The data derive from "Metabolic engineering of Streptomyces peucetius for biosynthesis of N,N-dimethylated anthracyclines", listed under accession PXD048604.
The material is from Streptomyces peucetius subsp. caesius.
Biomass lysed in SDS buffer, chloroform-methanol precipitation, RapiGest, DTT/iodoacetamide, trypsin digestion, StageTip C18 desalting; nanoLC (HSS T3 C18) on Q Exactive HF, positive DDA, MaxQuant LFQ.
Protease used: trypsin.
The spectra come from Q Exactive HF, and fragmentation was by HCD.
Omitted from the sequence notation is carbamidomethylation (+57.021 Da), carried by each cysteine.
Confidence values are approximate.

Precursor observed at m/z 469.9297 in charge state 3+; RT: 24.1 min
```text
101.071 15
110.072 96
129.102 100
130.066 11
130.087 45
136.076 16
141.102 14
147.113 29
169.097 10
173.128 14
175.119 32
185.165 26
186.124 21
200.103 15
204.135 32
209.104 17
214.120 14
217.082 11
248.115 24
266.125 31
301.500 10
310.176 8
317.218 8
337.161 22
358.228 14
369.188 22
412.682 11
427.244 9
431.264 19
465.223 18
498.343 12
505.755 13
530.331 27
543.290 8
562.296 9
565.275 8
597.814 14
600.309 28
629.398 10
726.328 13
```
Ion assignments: 147.113 [y1 +K], 204.135 [y2 +G], 317.218 [y3 +I], 431.264 [y4 +N], 530.331 [y5 +V], 358.228 [y7^2 +GK], 427.244 [y12^3], 266.125 [b3 +GAH], 337.161 [b4 +A], 465.223 [b5 +Q], 129.102 [y1-H2O], 130.087 [y1-NH3], 186.124 [y2-H2O], 248.115 [b3-H2O], 101.071 [a2], 200.103 [internal-AQ], 209.104 [internal-AH], 214.120 [internal-VN], 110.072 [imm. H]
Leading candidate: GAHAQLDGKVNIGK
Chance of being right: 99%
Calculated monoisotopic mass: 1406.7630 Da
Precursor mass error: +3.0 ppm
Bond coverage: 10 of 13
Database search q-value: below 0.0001
Measured neutral mass: 1406.767 Da